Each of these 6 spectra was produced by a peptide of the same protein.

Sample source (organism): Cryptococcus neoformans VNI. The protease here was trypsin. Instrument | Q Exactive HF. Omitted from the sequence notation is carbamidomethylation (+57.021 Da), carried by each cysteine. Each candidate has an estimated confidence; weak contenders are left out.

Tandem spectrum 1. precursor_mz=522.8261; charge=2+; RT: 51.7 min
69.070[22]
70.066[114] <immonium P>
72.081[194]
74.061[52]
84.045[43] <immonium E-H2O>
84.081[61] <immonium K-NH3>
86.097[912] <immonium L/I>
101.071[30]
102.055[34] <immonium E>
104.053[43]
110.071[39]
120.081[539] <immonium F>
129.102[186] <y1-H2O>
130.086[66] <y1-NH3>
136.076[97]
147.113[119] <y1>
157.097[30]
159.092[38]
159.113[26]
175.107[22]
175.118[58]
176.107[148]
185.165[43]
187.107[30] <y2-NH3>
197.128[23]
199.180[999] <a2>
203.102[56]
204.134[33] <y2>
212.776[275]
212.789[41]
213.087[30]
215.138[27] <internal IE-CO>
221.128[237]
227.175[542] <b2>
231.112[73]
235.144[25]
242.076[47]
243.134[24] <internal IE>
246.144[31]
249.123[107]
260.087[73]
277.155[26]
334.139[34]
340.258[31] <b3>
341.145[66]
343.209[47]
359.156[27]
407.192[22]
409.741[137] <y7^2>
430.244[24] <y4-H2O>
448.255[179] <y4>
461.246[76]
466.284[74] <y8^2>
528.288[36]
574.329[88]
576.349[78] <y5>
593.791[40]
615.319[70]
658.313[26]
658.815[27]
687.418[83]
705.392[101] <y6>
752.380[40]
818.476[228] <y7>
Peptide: IIIEKPFGK, 0.99
Probable co-eluting peptide: FTEGFMVHSGQPAR (3+, m/z 521.92): y1 175.118, b2 249.123, y3 343.209, y5 528.288, y6 615.319, y7 752.380

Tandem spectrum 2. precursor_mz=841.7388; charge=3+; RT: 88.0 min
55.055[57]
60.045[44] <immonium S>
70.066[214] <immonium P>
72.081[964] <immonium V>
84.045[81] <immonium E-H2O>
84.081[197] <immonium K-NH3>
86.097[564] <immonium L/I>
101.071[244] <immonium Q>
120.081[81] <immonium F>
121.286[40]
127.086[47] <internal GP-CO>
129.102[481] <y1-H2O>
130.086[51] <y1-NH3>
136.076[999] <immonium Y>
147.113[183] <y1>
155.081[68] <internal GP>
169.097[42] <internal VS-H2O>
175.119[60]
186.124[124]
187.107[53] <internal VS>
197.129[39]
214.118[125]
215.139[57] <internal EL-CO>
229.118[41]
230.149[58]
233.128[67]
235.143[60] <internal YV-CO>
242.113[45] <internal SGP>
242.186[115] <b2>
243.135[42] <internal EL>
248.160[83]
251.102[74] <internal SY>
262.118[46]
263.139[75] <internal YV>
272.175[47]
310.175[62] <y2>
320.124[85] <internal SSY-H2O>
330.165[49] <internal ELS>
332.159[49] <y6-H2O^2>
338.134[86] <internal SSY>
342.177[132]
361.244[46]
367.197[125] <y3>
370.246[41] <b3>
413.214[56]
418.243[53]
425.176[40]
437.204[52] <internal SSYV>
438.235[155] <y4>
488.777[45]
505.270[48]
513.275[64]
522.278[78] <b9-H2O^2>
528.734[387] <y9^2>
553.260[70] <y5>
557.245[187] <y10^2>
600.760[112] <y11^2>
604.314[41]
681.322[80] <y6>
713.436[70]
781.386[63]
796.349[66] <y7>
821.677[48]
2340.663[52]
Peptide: IKQFQELSSYVSGPYDQDAGYK, 0.99

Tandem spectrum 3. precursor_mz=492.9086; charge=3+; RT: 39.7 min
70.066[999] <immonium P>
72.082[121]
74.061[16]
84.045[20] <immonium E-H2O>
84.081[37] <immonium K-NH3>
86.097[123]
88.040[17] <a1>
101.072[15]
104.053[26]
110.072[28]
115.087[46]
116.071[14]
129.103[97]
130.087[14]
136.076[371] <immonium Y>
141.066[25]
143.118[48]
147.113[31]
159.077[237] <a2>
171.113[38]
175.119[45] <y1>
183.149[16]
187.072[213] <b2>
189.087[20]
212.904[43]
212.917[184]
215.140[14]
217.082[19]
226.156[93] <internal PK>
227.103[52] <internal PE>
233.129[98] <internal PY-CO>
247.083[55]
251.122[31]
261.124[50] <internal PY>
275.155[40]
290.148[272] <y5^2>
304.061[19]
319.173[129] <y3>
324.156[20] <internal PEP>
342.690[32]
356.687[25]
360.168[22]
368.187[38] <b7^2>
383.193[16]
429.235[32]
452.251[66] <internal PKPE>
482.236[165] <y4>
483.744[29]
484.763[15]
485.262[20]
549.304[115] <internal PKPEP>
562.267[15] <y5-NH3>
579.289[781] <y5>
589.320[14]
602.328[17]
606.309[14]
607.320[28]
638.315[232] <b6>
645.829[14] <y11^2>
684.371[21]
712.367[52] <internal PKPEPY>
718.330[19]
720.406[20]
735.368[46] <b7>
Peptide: DAPKPEPYPYGSR, 0.99

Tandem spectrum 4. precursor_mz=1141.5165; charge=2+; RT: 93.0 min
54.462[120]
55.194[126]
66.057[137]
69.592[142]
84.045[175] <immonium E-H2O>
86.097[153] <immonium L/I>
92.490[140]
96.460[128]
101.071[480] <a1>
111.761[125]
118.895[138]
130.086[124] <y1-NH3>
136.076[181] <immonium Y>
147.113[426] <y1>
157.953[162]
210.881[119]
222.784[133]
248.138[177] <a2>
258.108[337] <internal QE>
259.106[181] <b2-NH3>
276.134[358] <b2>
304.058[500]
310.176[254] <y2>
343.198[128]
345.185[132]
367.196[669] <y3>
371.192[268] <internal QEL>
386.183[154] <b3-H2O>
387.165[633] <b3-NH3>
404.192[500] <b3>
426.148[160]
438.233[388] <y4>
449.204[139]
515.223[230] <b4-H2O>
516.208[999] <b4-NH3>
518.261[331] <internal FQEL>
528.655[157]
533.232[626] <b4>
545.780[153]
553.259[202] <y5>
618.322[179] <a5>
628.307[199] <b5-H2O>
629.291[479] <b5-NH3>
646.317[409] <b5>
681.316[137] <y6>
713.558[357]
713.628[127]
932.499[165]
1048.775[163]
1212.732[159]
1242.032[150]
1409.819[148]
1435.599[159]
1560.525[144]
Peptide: QFQELSSYVSGPYDQDAGYK, 0.99

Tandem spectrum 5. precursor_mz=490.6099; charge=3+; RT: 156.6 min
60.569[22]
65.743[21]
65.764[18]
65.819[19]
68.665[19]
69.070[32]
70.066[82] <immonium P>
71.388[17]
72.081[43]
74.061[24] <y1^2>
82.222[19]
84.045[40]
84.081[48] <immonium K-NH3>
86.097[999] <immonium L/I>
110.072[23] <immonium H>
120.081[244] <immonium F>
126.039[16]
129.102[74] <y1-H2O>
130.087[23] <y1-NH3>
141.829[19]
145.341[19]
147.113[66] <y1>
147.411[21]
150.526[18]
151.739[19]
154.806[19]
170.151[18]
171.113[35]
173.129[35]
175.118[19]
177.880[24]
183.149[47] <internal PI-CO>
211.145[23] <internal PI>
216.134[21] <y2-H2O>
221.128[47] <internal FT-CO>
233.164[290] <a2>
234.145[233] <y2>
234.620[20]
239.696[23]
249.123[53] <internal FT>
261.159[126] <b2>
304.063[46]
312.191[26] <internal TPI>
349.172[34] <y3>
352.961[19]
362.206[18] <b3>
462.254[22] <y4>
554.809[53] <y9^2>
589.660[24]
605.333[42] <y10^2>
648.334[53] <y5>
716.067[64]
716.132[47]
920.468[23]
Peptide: IFTPILHWIDSK, 0.99

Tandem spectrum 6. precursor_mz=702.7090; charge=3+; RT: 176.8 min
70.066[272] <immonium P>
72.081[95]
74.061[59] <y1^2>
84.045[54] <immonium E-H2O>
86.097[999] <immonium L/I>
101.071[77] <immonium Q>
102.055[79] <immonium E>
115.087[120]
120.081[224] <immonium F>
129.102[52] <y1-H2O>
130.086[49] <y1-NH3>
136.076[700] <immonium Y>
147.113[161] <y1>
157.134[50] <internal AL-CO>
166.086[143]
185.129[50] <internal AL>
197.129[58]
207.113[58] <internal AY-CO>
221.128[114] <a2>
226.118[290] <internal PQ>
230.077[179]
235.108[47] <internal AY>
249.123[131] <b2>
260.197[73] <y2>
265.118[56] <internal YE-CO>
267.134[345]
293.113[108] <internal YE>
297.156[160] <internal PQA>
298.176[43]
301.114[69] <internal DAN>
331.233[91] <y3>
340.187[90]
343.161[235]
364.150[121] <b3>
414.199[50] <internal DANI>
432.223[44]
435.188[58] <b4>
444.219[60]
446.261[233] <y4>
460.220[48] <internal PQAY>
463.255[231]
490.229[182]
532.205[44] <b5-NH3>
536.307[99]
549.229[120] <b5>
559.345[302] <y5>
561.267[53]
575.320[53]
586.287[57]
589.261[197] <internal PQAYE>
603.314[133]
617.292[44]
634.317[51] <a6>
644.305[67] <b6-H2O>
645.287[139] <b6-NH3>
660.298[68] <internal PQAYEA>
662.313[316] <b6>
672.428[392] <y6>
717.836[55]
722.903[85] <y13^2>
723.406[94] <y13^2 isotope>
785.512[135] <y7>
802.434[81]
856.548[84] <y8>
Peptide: FTDANIPQAYEALILDALK, 0.99

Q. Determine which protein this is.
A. Glucose-6-phosphate 1-dehydrogenase (CNAG_03245, J9VSV4).

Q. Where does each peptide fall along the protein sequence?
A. IKQFQELSSYVSGPYDQDAGYK (89-110), QFQELSSYVSGPYDQDAGYK (91-110), IIIEKPFGK (159-167), FTDANIPQAYEALILDALK (414-432), IFTPILHWIDSK (450-461), DAPKPEPYPYGSR (462-474).

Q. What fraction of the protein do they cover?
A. They cover 15% of the protein, 75 of its 504 residues.